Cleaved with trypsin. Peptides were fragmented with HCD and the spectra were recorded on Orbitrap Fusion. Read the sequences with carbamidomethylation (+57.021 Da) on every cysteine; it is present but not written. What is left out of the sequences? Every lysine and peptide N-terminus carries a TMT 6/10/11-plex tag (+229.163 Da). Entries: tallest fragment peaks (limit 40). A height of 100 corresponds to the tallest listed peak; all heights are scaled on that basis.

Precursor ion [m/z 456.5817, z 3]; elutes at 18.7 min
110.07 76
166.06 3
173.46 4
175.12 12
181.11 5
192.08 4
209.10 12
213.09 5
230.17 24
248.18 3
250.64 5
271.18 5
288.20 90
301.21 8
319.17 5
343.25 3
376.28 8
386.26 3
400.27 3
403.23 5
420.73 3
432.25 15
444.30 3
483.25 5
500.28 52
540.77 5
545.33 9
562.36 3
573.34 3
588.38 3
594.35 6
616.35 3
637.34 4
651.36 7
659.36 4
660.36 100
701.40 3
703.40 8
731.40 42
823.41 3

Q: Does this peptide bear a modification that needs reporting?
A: No, there is none to report.

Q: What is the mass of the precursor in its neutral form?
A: The value is 1366.723 Da, the product of (m/z − 1.00728) and 3.

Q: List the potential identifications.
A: AMLDAHPDIR (confidence 99%)

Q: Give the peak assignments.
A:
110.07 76 H immonium
166.06 3 n/a
173.46 4 n/a
175.12 12 y1
181.11 5 AH-CO internal
192.08 4 n/a
209.10 12 AH internal
213.09 5 PD internal
230.17 24 cleaved tag
248.18 3 n/a
250.64 5 y4²⁺
271.18 5 y2-NH3
288.20 90 y2
301.21 8 b1
319.17 5 y5²⁺
343.25 3 n/a
376.28 8 n/a
386.26 3 n/a
400.27 3 n/a
403.23 5 y3
420.73 3 n/a
432.25 15 b2
444.30 3 n/a
483.25 5 b7²⁺
500.28 52 y4
540.77 5 b8²⁺
545.33 9 b3
562.36 3 n/a
573.34 3 n/a
588.38 3 n/a
594.35 6 n/a
616.35 3 n/a
637.34 4 y5
651.36 7 n/a
659.36 4 n/a
660.36 100 b4
701.40 3 n/a
703.40 8 a5
731.40 42 b5
823.41 3 y7

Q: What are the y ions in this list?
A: y1, y2, y3, y4, y5 and y7.

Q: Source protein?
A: Protein-tyrosine sulfotransferase 1 (TPST1, O60507), residues 87 to 96.